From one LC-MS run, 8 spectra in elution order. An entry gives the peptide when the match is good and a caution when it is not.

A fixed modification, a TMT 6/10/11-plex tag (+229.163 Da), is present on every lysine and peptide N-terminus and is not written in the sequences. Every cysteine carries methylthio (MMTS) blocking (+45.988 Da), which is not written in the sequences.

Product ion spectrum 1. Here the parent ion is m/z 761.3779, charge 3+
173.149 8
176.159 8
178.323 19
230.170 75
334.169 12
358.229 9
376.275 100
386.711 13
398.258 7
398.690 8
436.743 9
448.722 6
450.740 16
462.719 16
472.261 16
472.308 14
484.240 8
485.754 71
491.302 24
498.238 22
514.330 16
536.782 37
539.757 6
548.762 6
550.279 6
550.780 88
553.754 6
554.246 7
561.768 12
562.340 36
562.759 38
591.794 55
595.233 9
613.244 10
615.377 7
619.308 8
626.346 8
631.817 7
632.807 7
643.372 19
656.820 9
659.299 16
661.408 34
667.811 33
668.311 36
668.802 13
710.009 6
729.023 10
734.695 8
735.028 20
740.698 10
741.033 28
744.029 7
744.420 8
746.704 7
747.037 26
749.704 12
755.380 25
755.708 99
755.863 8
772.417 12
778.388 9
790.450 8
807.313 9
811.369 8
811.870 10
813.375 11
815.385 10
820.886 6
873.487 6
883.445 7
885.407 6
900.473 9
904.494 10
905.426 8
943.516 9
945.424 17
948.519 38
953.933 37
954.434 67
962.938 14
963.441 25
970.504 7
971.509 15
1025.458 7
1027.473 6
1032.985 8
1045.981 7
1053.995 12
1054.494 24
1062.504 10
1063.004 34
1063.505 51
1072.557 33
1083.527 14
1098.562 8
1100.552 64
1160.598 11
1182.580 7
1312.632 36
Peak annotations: 376.275 y1 +K, 491.302 y2 +D, 562.340 y3 +A, 661.408 y4 +V, 970.504 y7 +GTE(na), 485.754 y7^2, 1182.580 y9 +PD, 591.794 y9^2, 755.863 y12^2 +QAE, 358.229 b1 +Q, 514.330 b2 +R, 643.372 b3 +E, 772.417 b4 +E, 386.711 b4^2, 900.473 b5 +Q, 450.740 b5^2, 971.509 b6 +A, 1100.552 b7 +E, 550.780 b7^2, 1312.632 b9 +PD, 656.820 b9^2, 811.369 b12^2 +GTE(na), 953.933 b15^2 +VAD, 811.870 y13-NH3^2, 626.346 b3-NH3, 883.445 b5-NH3, 1083.527 b7-NH3, 945.424 b15-NH3^2, 615.377 a3, 744.420 a4, 943.516 a6, 1072.557 a7, 755.380 prec-H2O^3, 755.708 prec-NH3^3, 230.170 tag ion, 954.434 b15^2 iso1
Best match: QREEQAEPDGTEVADK and a sodium ion in place of a proton (+21.982 Da), position not fixed by the fragments
Posterior probability: 0.90
Measured neutral mass: 2281.112 Da

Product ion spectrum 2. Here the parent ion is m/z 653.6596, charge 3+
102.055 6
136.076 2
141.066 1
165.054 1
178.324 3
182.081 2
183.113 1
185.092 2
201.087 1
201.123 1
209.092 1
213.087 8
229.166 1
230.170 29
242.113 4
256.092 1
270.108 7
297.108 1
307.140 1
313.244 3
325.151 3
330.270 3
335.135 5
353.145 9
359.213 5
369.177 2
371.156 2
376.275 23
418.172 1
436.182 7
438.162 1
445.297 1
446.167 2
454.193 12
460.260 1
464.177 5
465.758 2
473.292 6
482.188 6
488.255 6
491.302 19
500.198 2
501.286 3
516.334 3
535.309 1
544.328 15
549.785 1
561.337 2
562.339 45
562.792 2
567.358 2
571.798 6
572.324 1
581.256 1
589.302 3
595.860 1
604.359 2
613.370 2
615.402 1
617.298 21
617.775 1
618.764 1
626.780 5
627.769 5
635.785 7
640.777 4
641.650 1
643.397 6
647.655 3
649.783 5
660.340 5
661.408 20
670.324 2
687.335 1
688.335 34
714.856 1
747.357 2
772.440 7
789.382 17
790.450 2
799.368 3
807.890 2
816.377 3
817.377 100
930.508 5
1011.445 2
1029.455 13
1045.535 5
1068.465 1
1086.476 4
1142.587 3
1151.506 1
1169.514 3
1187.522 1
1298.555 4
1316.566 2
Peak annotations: 376.275 y1 +K, 491.302 y2 +D, 562.339 y3 +A, 661.408 y4 +V, 790.450 y5 +E, 359.213 b1 +E, 488.255 b2 +E, 670.324 b4 +Q(-nh3)A, 799.368 b5 +E, 1011.445 b7 +PD, 1068.465 b8 +G, 1169.514 b9 +T, 1298.555 b10 +E, 473.292 y2-H2O, 544.328 y3-H2O, 643.397 y4-H2O, 772.440 y5-H2O, 930.508 y7-H2O, 465.758 y7-H2O^2, 1045.535 y8-H2O, 1142.587 y9-H2O, 571.798 y9-H2O^2, 1151.506 b9-H2O, 460.260 a2, 647.655 prec-H2O^3, 270.108 internal-PDG, 371.156 internal-PDGT, 500.198 internal-PDGTE, 102.055 imm E, 230.170 tag ion
Best match: EEQ(-nh3)AEPDGTEVADK
Posterior probability: 0.75
Measured neutral mass: 1957.957 Da

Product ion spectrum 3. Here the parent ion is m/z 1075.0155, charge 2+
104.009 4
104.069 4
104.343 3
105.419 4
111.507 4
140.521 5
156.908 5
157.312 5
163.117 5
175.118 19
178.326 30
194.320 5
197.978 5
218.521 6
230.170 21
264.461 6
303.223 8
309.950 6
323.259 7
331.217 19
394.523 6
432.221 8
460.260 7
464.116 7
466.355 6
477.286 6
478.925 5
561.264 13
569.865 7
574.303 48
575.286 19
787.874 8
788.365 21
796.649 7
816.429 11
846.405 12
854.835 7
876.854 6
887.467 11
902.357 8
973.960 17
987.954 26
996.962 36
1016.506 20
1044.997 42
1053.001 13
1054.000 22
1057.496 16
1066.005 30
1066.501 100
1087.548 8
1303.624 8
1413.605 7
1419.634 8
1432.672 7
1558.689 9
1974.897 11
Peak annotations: 175.118 y1 +R, 432.221 y3 +QE, 561.264 y4 +Q(deam), 846.405 y6 +ER, 788.365 y13^2, 331.217 b1 +T, 574.303 b3 +QD, 816.429 b5 +IE, 887.467 b6 +A, 1016.506 b7 +E, 1087.548 b8 +A, 1303.624 b10 +SE, 1432.672 b11 +E, 1974.897 b15, 987.954 b15^2, 1558.689 y13-NH3, 303.223 a1, 1066.005 prec-H2O^2, 1066.501 prec-NH3^2, 230.170 tag ion
Best match: TQDIEAEASEERQ(deam)QER
Posterior probability: 0.90
Close rivals: TQDIEAEASEERQQ(deam)ER, probability 0.05
Elemental formula: C83[13C]4H142N25[15N]O37 | Monoisotopic mass: 2148.0134 Da | Matched intensity: 53% | Measured neutral mass: 2148.016 Da

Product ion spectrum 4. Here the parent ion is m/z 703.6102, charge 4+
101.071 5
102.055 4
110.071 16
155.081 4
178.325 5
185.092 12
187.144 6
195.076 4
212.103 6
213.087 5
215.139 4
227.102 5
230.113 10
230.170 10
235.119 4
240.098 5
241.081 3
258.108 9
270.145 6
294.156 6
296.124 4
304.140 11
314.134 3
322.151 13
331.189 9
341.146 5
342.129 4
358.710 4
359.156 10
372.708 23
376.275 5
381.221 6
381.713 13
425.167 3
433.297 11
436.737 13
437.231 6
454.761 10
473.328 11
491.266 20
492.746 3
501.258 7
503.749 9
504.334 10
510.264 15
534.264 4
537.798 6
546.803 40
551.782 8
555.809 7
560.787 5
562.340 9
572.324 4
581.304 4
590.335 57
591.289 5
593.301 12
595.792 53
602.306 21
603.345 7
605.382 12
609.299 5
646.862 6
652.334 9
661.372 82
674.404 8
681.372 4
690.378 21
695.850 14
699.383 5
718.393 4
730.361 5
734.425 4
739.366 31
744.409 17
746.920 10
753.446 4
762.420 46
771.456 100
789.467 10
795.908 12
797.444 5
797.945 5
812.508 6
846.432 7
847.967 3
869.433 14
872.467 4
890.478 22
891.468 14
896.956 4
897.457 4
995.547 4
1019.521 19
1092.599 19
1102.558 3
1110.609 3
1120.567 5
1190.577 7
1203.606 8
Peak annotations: 376.275 y1 +K, 433.297 y2 +G, 504.334 y3 +A, 605.382 y4 +T, 869.433 y6 +PS(ph), 503.749 y7^2 +H, 1190.577 y9 +PS, 595.792 y9^2, 652.334 y10^2 +I, 695.850 y11^2 +S, 739.366 y12^2 +S, 795.908 y13^2 +L, 846.432 y14^2 +T, 896.956 y15^2 +T, 491.266 b3 +SSS, 590.335 b4 +V, 661.372 b5 +A, 762.420 b6 +T, 890.478 b7 +Q, 1019.521 b8 +Q(deam), 1120.567 b9 +T, 674.404 y5-H3PO4, 771.456 y6-H3PO4, 454.761 y7-H3PO4^2, 995.547 y8-H3PO4, 1092.599 y9-H3PO4, 546.803 y9-H3PO4^2, 603.345 y10-H3PO4^2, 646.862 y11-H3PO4^2, 690.378 y12-H3PO4^2, 730.361 y12-H2O^2, 746.920 y13-H3PO4^2, 797.444 y14-H3PO4^2, 847.967 y15-H3PO4^2, 572.324 b4-H2O, 744.409 b6-H2O, 872.467 b7-H2O, 1102.558 b9-H2O, 1203.606 b10-H2O, 562.340 a4, 734.425 a6, 185.092 internal-PS, 187.144 internal-TL-CO, 212.103 internal-TQ-H2O, 215.139 internal-TL, 230.113 internal-TQ, 235.119 internal-HP, 258.108 internal-QQ(deam), 304.140 internal-PSH-H2O, 322.151 internal-PSH, 341.146 internal-TQQ(deam)-H2O, 359.156 internal-TQQ(deam), 101.071 imm Q, 110.071 imm H, 230.170 tag ion, 797.945 y14-H3PO4^2 iso1, 897.457 y15^2 iso1
Best match: SSSVATQQ(deam)TTLSSIPSHPS(ph)TAGK
Posterior probability: 0.85
Elemental formula: C110[13C]8H198N29[15N]2O45P | Monoisotopic mass: 2810.4105 Da | Matched intensity: 74% | Measured neutral mass: 2810.412 Da

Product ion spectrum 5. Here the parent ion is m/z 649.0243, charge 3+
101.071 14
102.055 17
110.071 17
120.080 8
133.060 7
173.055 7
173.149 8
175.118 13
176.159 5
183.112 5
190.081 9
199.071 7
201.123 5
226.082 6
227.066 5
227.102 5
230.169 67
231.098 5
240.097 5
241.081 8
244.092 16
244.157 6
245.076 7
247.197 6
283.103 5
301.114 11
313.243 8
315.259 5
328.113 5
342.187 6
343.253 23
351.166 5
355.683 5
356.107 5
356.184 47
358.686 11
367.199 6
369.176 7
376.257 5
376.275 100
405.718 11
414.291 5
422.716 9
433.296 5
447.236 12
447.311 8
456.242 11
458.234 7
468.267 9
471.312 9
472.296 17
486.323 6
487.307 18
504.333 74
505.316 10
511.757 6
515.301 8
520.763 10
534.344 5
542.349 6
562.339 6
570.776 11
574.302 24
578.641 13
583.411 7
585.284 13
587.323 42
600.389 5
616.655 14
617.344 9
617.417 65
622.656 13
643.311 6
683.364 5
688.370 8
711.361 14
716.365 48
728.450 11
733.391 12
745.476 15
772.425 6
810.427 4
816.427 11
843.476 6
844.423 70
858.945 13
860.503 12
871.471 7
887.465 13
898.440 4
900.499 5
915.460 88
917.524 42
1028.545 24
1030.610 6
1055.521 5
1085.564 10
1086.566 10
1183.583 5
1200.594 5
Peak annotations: 376.275 y1 +K, 504.333 y2 +Q, 617.417 y3 +L, 745.476 y4 +Q, 860.503 y5 +S(fo), 917.524 y6 +G, 1030.610 y7 +L, 343.253 b1 +I, 472.296 b2 +E, 587.323 b3 +D, 716.365 b4 +E, 844.423 b5 +Q, 915.460 b6 +A, 1028.545 b7 +L, 1085.564 b8 +G, 1200.594 b9 +S(fo), 486.323 y2-H2O, 487.307 y2-NH3, 244.157 y2-NH3^2, 600.389 y3-NH3, 728.450 y4-NH3, 843.476 y5-NH3, 900.499 y6-NH3, 898.440 b6-NH3, 315.259 a1, 688.370 a4, 816.427 a5, 887.465 a6, 173.055 internal-GS(fo), 226.082 internal-S(fo)Q-H2O, 227.066 internal-ED-H2O, 244.092 internal-S(fo)Q, 245.076 internal-ED, 283.103 internal-GS(fo)Q-H2O, 301.114 internal-GS(fo)Q, 101.071 imm Q, 102.055 imm E, 230.169 tag ion, 1086.566 b8 iso1
Best match: IEDEQALGS(fo)QLQK
Posterior probability: 0.90
Elemental formula: C78[13C]8H143N19[15N]2O29 | Monoisotopic mass: 1944.0570 Da | Matched intensity: 62% | Measured neutral mass: 1944.051 Da

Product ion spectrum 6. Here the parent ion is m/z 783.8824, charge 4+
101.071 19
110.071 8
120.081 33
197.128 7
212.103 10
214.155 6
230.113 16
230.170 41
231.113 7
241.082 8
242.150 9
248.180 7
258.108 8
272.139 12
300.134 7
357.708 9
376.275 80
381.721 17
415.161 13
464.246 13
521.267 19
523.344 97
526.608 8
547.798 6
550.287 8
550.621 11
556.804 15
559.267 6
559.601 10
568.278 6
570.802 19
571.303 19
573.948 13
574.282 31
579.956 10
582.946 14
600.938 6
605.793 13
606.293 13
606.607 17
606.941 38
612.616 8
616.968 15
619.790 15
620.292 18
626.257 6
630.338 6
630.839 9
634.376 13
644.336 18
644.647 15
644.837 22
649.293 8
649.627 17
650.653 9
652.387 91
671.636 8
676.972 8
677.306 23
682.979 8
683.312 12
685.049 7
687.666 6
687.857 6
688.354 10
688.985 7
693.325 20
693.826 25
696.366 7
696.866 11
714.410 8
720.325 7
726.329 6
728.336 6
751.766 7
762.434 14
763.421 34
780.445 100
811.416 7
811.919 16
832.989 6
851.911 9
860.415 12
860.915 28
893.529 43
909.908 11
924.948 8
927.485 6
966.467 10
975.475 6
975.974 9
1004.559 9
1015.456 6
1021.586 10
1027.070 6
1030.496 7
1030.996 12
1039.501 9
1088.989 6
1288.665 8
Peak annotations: 376.275 y1 +K, 523.344 y2 +F, 652.387 y3 +E, 780.445 y4 +Q, 893.529 y5 +I, 1021.586 y6 +Q, 714.410 b5, 357.708 b5^2, 619.790 b10^2, 693.325 b11^2 +F, 634.376 y3-H2O, 762.434 y4-H2O, 763.421 y4-NH3, 381.721 y4-H2O^2, 1004.559 y6-NH3, 927.485 b8-H3PO4, 464.246 b8-H3PO4^2, 521.267 b9-H3PO4^2, 570.802 b10-H3PO4^2, 644.336 b11-H3PO4^2, 687.857 b12-H3PO4^2, 212.103 internal-QT-H2O, 214.155 internal-QI-CO, 230.113 internal-QT, 242.150 internal-QI, 258.108 internal-QE, 101.071 imm Q, 120.081 imm F, 230.170 tag ion, 571.303 b10-H3PO4^2 iso1, 620.292 b10^2 iso1, 644.837 b11-H3PO4^2 iso1, 688.354 b12-H3PO4^2 iso1, 693.826 b11^2 iso1
Best match: RAGAEGSS(ph)NVFSM(ox)FDQTQIQEFK at M+1
Posterior probability: 0.60
Close rivals: RAGAEGS(ph)SNVFSM(ox)FDQTQIQEFK at M+1, probability 0.35
Measured neutral mass: 3131.500 Da (M+1 peak)

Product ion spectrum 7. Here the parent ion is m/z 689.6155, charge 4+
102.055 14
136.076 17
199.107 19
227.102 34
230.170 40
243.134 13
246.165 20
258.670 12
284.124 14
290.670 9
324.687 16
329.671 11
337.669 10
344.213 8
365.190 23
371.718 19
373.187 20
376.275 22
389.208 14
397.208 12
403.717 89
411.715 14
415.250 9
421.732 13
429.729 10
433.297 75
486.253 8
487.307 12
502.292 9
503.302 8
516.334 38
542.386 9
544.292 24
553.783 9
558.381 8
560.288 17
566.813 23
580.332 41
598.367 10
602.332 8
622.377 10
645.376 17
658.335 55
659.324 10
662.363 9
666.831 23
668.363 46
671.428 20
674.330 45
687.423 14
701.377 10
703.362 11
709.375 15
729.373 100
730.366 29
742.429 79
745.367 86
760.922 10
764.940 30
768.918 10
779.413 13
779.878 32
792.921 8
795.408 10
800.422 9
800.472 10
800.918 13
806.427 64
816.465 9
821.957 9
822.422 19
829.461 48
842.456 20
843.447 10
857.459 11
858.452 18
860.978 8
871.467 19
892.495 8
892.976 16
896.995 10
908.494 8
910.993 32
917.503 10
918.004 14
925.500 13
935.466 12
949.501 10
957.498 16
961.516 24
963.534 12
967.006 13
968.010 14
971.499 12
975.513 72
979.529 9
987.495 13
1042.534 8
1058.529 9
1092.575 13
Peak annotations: -
Best match: unknown
Measured neutral mass: 2754.433 Da

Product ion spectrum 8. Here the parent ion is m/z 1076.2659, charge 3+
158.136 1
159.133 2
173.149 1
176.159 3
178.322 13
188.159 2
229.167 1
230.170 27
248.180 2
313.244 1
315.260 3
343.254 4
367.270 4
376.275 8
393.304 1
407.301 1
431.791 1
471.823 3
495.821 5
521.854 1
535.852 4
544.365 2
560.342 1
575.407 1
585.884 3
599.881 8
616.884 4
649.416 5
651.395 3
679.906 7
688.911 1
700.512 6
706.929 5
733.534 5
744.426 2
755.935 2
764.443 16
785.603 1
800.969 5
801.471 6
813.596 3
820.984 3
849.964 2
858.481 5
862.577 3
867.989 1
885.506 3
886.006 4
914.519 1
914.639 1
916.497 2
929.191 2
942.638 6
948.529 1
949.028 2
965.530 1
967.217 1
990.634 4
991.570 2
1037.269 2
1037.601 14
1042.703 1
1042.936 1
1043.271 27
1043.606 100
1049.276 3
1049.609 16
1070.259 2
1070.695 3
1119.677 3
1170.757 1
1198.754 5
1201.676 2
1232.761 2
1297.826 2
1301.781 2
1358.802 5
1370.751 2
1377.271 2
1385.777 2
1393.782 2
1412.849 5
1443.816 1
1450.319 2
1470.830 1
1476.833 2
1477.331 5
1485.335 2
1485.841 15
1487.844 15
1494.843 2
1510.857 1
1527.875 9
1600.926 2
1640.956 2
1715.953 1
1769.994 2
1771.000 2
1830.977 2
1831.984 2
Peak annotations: 376.275 y1 +K, 733.534 y2 +K, 367.270 y2^2, 862.577 y3 +E, 431.791 y3^2, 990.634 y4 +Q, 495.821 y4^2, 1119.677 y5 +E, 560.342 y5^2, 1232.761 y6 +L, 616.884 y6^2, 849.964 y10^2, 343.254 b1 +I, 700.512 b2 +K, 813.596 b3 +L, 407.301 b3^2, 942.638 b4 +E, 471.823 b4^2, 1070.695 b5 +Q, 535.852 b5^2, 1198.754 b6 +Q, 599.881 b6^2, 1297.826 b7 +V, 649.416 b7^2, 1412.849 b8 +D, 706.929 b8^2, 1527.875 b9 +D, 764.443 b9^2, 1640.956 b10 +L, 820.984 b10^2, 1769.994 b11 +E, 885.506 b11^2, 1301.781 y7-H3PO4, 651.395 y7-H3PO4^2, 1358.802 y8-H3PO4, 679.906 y8-H3PO4^2, 1487.844 y9-H3PO4, 744.426 y9-H3PO4^2, 1600.926 y10-H3PO4, 800.969 y10-H3PO4^2, 1715.953 y11-H3PO4, 858.481 y11-H3PO4^2, 1830.977 y12-H3PO4, 965.530 y13-H3PO4^2, 1510.857 b9-NH3, 755.935 b9-NH3^2, 948.529 b13-H3PO4^2, 315.260 a1, 785.603 a3, 914.639 a4, 1042.703 a5, 1170.757 a6, 1043.271 prec-H3PO4^3, 1070.259 prec-NH3^3, 230.170 tag ion, 801.471 y10-H3PO4^2 iso1, 886.006 b11^2 iso1, 949.028 b13-H3PO4^2 iso1, 1043.606 prec-H3PO4^3 iso1, 1771.000 b11 iso1, 1831.984 y12-H3PO4 iso1
Best match: IKLEQQVDDLEGS(ph)LEQEKK at M+1
Posterior probability: 0.99
Elemental formula: C127[13C]16H242N29[15N]4O47P | Monoisotopic mass: 3224.7717 Da | Matched intensity: 75% | Measured neutral mass: 3225.776 Da (M+1 peak)

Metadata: The sample material stems from Mus musculus. The sample: strain: C57BL/6J; material: quadriceps muscle; extract: TiO2 phosphopeptide enrichment (acetyl-lysine flow-through); sex: female; mixed groups: young, aged, aged + Corylin, pooled reference. The protease here was trypsin. MS instrument: Orbitrap Fusion Lumos.